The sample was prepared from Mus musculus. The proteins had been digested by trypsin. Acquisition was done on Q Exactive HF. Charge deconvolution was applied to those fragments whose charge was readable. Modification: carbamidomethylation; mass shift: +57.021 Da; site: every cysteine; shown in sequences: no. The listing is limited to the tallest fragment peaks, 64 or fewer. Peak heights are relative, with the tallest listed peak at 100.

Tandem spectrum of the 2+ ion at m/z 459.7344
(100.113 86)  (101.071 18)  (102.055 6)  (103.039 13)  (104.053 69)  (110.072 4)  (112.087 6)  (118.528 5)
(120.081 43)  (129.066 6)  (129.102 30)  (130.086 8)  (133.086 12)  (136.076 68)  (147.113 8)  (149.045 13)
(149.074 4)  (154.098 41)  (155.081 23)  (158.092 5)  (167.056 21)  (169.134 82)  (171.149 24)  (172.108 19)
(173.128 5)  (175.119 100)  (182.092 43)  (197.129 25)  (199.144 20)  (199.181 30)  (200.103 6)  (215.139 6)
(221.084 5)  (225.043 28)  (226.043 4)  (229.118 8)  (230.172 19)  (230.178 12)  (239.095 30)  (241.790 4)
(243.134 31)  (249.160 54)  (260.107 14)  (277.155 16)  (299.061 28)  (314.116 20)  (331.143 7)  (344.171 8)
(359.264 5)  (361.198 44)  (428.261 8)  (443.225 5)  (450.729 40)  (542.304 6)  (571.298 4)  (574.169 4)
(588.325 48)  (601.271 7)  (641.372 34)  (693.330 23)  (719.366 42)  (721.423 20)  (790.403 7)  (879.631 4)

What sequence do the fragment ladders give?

Precursor neutral mass is 917.454 Da (m/z 459.7344, charge state 2+).

Here is the y series, read from the C-terminus and starting from water plus a proton (19.018):
y1 175.119: +156.101 = R
y2 361.198: +186.079 = W
y4 588.325: +227.127 = a gap, perhaps A + R, or L/I + N, or Q + V
y5 719.366: +131.041 = M
y6 790.403: +71.037 = A
Mass difference, last y ion to MH+: 128.06 = Q

Reading the b ions from the N-terminus, with a proton (1.007) as the start:
b2 200.103: +199.096 = a gap, perhaps A + Q
b3 331.143: +131.040 = M

That gives QAM[227.127 Da]WR; these steps do not settle the rest.

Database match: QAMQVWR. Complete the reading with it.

227.127 Da is QV, whose residues add up to 227.127.
Whole peptide: calculated 917.454 Da, measured 917.454.

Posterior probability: 99%
Annotation:
175.12	y1
361.20	y2
588.33	y4
719.37	y5
790.40	y6
200.10	b2
331.14	b3
158.09	y1-NH3
344.17	y2-NH3
571.30	y4-NH3
182.09	b2-H2O
314.12	b3-NH3
101.07	a1
172.11	a2
450.73	parent-H2O++
104.05	immonium M
112.09	immonium R-NH3